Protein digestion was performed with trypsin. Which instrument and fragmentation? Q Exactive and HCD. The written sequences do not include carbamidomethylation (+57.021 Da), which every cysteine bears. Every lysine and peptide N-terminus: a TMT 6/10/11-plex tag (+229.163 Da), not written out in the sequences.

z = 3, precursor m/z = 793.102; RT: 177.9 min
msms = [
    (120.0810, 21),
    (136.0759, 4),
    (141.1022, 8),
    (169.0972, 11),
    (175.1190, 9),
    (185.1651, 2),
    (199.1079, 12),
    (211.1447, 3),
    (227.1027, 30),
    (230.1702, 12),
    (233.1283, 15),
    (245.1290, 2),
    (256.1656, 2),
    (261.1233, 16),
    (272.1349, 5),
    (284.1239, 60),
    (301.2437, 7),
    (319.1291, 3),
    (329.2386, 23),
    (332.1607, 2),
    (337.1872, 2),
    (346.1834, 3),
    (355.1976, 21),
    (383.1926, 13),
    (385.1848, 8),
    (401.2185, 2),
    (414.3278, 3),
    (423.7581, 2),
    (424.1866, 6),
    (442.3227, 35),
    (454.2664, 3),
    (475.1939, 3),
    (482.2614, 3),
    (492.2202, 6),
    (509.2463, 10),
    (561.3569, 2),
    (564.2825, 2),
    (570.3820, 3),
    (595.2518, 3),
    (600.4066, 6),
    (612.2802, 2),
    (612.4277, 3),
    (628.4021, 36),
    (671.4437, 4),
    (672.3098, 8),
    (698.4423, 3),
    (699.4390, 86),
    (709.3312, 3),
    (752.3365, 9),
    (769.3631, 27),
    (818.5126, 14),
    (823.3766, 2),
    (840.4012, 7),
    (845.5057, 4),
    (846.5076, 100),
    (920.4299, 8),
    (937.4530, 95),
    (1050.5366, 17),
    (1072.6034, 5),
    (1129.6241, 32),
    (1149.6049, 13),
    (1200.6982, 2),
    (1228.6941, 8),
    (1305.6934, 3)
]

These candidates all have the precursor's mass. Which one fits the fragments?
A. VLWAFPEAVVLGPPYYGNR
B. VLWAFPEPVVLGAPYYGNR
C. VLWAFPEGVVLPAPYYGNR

C - VLWAFPEGVVLPAPYYGNR.

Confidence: almost certain
Fragment matches:
ion	m/z
imm. F	120.0810
imm. Y	136.0759
int PA-CO	141.1022
int PA	169.0972
y1	175.1190
int PE-CO	199.1079
int LP	211.1447
int PE	227.1027
intact tag	230.1702
int PY-CO	233.1283
int FP	245.1290
int GVV	256.1656
int PY	261.1233
y2-NH3	272.1349
int PEG	284.1239
a1	301.2437
b1	329.2386
int APY	332.1607
y3	346.1834
int PEGV	383.1926
y6^2+	385.1848
a2	414.3278
int PYY	424.1866
b2	442.3227
int PEGVV	482.2614
y4-NH3	492.2202
y4	509.2463
int PYYGN	595.2518
a3	600.4066
b3	628.4021
a4	671.4437
y5	672.3098
b4	699.4390
y6-NH3	752.3365
y6	769.3631
a5	818.5126
y7-NH3	823.3766
y7	840.4012
b5	846.5076
y8-NH3	920.4299
y8	937.4530
y9	1050.5366
b7	1072.6034
b8	1129.6241
y10	1149.6049
a9	1200.6982
b9	1228.6941
y12	1305.6934